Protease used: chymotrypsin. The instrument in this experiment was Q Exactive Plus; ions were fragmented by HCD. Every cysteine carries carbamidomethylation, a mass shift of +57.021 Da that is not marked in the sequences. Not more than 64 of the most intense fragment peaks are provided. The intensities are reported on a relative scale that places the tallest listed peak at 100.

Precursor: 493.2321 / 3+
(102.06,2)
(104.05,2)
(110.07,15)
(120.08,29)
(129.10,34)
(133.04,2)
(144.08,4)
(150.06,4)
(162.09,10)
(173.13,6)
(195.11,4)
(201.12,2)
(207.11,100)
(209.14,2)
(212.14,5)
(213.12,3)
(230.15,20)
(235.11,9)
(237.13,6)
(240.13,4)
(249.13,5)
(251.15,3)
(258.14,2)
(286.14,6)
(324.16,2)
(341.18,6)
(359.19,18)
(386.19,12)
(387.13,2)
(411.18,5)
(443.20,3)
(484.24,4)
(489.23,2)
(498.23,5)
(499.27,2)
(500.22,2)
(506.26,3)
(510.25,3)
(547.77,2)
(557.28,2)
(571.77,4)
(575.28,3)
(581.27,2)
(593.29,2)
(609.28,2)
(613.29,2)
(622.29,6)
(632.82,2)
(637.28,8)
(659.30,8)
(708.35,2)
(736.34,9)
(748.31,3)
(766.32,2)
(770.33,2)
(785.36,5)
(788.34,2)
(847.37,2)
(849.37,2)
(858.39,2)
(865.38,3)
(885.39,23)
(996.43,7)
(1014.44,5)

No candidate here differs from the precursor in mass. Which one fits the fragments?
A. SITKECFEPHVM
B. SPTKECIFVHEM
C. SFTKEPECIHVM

C = SFTKEPECIHVM.

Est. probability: 99%
What each peak is:
  102.06 Imm-E
  104.05 Imm-M
  110.07 Imm-H
  120.08 Imm-F
  133.04 Imm-C(cam)
  150.06 y1
  207.11 a2
  209.14 HV-CO internal
  212.14 TK-H2O internal
  230.15 TK internal
  235.11 b2
  237.13 HV internal
  240.13 KE-H2O internal
  249.13 y2
  251.15 IH internal
  258.14 KE internal
  341.18 TKE-H2O internal
  359.19 TKE internal
  386.19 y3
  387.13 PEC internal
  411.18 CIH internal
  443.20 y7(2+)
  499.27 y4
  500.22 PECI internal
  506.26 FTKE internal
  510.25 CIHV internal
  571.77 y9(2+)
  575.28 b5-H2O
  593.29 b5
  613.29 y10-H2O(2+)
  622.29 y10(2+)
  637.28 PECIH internal
  659.30 y5
  736.34 PECIHV internal
  770.33 y6-H2O
  788.34 y6
  885.39 y7
  996.43 y8-H2O
  1014.44 y8